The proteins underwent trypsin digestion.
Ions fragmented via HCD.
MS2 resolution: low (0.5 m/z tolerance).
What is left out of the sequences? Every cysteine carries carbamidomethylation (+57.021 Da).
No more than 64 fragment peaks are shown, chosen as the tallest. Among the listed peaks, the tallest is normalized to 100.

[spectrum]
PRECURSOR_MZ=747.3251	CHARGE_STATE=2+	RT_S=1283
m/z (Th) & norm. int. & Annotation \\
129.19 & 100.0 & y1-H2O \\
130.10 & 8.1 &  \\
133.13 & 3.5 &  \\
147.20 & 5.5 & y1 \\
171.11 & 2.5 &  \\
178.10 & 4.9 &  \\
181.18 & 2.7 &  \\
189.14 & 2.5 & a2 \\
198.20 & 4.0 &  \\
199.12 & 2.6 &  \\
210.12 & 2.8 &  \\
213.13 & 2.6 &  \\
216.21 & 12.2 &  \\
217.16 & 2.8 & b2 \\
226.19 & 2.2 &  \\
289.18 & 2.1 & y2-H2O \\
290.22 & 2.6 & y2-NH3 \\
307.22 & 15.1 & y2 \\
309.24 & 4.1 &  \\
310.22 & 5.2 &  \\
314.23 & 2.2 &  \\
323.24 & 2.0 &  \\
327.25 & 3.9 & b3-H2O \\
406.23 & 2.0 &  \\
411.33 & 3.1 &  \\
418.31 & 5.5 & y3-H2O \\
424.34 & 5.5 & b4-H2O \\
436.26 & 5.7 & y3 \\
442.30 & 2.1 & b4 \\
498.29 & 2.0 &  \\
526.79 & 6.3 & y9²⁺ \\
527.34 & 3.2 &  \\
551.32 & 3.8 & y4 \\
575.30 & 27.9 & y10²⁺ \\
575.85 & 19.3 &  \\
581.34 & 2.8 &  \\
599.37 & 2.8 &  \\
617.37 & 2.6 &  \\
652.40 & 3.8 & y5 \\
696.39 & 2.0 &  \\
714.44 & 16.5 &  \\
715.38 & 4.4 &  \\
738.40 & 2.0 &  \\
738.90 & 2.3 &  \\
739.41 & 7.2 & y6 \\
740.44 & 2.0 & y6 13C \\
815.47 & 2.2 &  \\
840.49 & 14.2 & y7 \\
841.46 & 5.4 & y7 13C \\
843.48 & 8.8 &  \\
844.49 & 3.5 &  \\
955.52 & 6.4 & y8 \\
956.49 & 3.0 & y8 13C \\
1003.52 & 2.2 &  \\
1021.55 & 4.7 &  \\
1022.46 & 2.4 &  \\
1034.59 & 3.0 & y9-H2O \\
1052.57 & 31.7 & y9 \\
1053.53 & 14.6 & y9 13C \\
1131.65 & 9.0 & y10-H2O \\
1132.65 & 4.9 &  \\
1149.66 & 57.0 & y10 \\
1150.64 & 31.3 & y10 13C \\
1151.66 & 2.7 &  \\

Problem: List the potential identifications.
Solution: ESKPPDTSTDECK
Certainty: very high

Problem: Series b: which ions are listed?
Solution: b2 and b4.